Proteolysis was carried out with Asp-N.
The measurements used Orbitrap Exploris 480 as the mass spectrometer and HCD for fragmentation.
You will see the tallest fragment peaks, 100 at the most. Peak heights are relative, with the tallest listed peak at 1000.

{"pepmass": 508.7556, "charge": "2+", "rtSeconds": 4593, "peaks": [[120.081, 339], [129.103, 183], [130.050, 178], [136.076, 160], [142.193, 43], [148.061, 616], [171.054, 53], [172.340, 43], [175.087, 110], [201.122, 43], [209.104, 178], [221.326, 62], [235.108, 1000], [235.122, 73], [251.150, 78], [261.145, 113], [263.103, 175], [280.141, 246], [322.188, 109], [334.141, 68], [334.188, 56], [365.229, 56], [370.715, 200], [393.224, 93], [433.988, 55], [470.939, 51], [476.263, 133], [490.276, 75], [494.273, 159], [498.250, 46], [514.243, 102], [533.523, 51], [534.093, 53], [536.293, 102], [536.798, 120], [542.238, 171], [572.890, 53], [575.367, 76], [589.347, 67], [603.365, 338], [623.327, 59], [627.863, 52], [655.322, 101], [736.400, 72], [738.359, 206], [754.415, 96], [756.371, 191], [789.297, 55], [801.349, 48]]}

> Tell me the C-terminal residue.
Glutamate, E.

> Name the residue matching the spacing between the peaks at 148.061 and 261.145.
Observed difference: 113.084. Matching residue: leucine or isoleucine (L/I). Residue mass: 113.084.

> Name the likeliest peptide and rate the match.
  DFAAHLTLE, 99%

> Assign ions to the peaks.
235.108 a2+
148.061 y1+
120.081 Imm-F
280.141 int. AAH
738.359 b7-H2O+
756.371 b7+
130.050 y1-H2O+
209.104 int. AH
263.103 b2+
542.238 b5+
261.145 y2+
322.188 int. AHL
514.243 a5+
655.322 b6+
754.415 y7+
393.224 int. AAHL
251.150 int. HL
736.400 y7-H2O+
334.141 b3+

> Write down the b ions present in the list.
b2, b3, b5, b6 and b7.

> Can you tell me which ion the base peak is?
m/z 235.108 = a2+; the first 2 residues (DF), charge 1+, minus CO.

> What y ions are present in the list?
y1, y2 and y7.